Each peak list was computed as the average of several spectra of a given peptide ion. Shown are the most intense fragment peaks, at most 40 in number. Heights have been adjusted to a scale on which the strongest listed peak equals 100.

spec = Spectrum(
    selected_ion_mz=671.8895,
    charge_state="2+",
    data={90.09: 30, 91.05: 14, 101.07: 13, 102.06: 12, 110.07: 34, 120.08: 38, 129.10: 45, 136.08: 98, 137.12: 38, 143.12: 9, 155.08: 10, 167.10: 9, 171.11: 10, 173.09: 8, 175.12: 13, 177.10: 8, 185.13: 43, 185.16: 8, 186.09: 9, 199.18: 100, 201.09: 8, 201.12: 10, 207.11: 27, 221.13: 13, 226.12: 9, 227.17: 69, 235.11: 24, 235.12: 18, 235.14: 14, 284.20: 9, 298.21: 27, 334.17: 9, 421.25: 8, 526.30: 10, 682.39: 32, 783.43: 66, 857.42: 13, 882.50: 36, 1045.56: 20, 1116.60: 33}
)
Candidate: LIAYVTGVQNVR[+10.0083] [0.99]
Modified residues: a heavy SILAC label on R12
Chemical formula: C54[13C]6H101N13[15N]4O17
Monoisotopic mass: 1341.7644 Da
Intensity explained: 62%
Source protein: Asparagine--tRNA ligase (asnS, P0A8M0)
Residues whose order the peaks leave open: G7-V8, Q9-N10
Annotation:
  199.18 a2+
  136.08 Imm-Y
  227.17 b2+
  783.43 y7+
  185.13 y1+
  882.50 y8+
  1116.60 y10+
  682.39 y6+
  207.11 int AY-CO
  298.21 b3+
  235.11 int AY
  1045.56 y9+
  101.07 Imm-Q
  526.30 y4+
  201.12 int VT
  284.20 y2+
  334.17 int AYV

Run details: Taxonomy: Escherichia coli. Frag. method: HCD.